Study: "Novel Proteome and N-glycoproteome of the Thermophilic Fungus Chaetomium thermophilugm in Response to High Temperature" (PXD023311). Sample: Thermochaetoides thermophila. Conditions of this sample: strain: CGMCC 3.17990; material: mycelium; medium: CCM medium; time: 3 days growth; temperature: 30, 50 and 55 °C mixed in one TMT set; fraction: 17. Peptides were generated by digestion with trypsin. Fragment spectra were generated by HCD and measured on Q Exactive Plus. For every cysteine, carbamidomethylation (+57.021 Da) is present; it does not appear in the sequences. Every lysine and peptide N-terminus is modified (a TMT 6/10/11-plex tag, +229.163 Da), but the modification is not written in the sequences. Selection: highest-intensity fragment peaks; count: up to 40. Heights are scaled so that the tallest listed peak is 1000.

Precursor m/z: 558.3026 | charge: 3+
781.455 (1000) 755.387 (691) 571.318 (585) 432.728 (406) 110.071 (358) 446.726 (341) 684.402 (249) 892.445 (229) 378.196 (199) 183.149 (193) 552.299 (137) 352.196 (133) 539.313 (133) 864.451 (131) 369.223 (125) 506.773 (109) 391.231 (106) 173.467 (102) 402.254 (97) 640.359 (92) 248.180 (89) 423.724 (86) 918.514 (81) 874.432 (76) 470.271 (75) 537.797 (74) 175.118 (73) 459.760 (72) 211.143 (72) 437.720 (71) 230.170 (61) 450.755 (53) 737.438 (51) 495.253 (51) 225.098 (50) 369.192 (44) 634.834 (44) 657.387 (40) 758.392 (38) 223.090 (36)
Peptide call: TAHTDHPITTPPR [99%]
Modified residues: only the fixed ones
Chemical formula: C70[13C]4H118N21[15N]O22
Monoisotopic mass: 1671.8896 Da
Mass error: -2.1 ppm
Cleavages seen: 10 of 12
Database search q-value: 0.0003
Species: Chaetomium thermophilum
Measured neutral mass: 1671.886 Da
Residues whose order the peaks leave open: T1-A2
Ions assigned: 110.071 immonium H, 175.118 y1, 183.149 int(PI-CO), 211.143 int(PI), 230.170 tag ion, 352.196 y3-NH3, 369.192 b5-H2O²⁺, 369.223 y3, 378.196 b5²⁺, 391.231 y7²⁺, 402.254 b2, 437.720 b6-H2O²⁺, 446.726 b6²⁺, 450.755 y8-H2O²⁺, 459.760 y8²⁺, 470.271 y4, 495.253 b7²⁺, 539.313 b3, 552.299 precursor-H2O³⁺, 571.318 y5, 640.359 b4, 684.402 y6, 755.387 b5, 781.455 y7, 864.451 a6, 874.432 b6-H2O, 892.445 b6, 918.514 y8